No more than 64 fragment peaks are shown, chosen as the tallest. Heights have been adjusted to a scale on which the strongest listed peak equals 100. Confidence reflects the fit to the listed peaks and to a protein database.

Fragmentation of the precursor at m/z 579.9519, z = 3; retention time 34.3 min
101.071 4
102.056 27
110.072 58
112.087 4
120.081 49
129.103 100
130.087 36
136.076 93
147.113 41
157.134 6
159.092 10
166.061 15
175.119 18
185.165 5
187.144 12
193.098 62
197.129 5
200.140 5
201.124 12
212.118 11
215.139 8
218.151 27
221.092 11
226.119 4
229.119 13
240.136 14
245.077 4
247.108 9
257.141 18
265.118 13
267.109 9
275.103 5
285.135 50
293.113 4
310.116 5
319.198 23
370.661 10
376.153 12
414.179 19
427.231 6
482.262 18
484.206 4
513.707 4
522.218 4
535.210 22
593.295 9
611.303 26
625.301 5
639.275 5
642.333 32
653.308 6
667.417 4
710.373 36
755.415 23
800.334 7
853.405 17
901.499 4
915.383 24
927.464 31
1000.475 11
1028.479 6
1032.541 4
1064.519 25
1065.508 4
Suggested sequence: FHEKEDELVEYTAK
Conf.: 0.99
Other contenders: nothing close
Modified residues: none
Monoisotopic mass: 1736.8257 Da
Error: +4.7 ppm
Share of listed intensity explained: 64%
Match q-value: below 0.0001
From protein: Isoleucine--tRNA ligase (ileS, A0AAE6ITW3)
Residues: 898-911
Precursor neutral mass: 1736.834 Da
Fragment annotation:
y(1)	147.113
y(2)	218.151
y(3)	319.198
y(4)	482.262
y(5)	611.303
y(6)	710.373
b(2)	285.135
b(3)	414.179
b(7)	915.383
b(8)	1028.479
y(1)-H2O	129.103
y(1)-NH3	130.087
y(2)-H2O	200.140
y(2)-NH3	201.124
y(5)-H2O	593.295
b(5)-H2O	653.308
a(2)	257.141
a(8)	1000.475
int VE	229.119
int ED	245.077
int YT-H2O	247.108
int YT	265.118
int HE	267.109
int EY-H2O	275.103
int EY	293.113
imm(E)	102.056
imm(H)	110.072
imm(F)	120.081
imm(Y)	136.076

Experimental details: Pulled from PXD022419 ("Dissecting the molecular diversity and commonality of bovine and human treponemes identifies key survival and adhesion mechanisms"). The sample: material: cell pellet. Digestion: trypsin. These spectra were measured on Q Exactive.